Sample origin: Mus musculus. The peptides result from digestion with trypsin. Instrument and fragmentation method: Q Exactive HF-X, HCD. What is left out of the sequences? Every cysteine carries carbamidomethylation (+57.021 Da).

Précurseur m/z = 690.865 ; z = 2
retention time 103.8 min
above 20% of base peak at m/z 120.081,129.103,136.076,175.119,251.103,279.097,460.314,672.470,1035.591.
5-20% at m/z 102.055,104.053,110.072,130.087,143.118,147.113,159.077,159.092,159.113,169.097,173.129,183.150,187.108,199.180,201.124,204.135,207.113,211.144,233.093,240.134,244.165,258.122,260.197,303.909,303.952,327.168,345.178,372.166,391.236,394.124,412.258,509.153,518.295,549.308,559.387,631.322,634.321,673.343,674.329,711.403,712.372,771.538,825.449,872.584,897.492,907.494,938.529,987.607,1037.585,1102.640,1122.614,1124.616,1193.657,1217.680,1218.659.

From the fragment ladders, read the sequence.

The precursor ion at m/z 690.865 carries charge 2+, so its neutral mass is 1379.715 Da.

The y series goes from the C-terminus, and its starting value is water plus a proton (19.018):
y1 147.113: +128.095 = K
y2 260.197: +113.084 = L/I
y4 460.314: +200.117 = a gap consistent with L/I + S, or T + V
y5 559.387: +99.073 = V
y6 672.470: +113.083 = L/I
y7 771.538: +99.068 = V
y8 872.584: +101.046 = T
y9 987.607: +115.023 = D
y10 1102.640: +115.033 = D
y11 1217.680: +115.040 = D
Interval from the last y ion to the full peptide (MH+): 163.04 = Y

Start at 1.007 (a proton) and follow the b series from the N-terminus:
b2 279.097: +278.090 = a gap consistent with D + Y, or F + M, or M + M(+15.99)
b3 394.124: +115.027 = D
b4 509.153: +115.029 = D

These singly charged ions give only part of the sequence: YDDDTVLV<gap 200.117>LK. Read L as L or I.

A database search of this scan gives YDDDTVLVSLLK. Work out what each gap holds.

200.117 Da is SL, whose residues add up to 200.116.
Whole peptide: calculated 1379.718 Da, measured 1379.715.

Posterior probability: 99%
Explained peaks:
| m/z | ion |
|---|---|
| 129.10 | y1-H2O |
| 130.09 | y1-NH3 |
| 136.08 | immonium Y |
| 147.11 | y1 |
| 251.10 | a2 |
| 260.20 | y2 |
| 279.10 | b2 |
| 394.12 | b3 |
| 460.31 | y4 |
| 509.15 | b4 |
| 559.39 | y5 |
| 672.47 | y6 |
| 771.54 | y7 |
| 872.58 | y8 |
| 987.61 | y9 |
| 1102.64 | y10 |
| 1217.68 | y11 |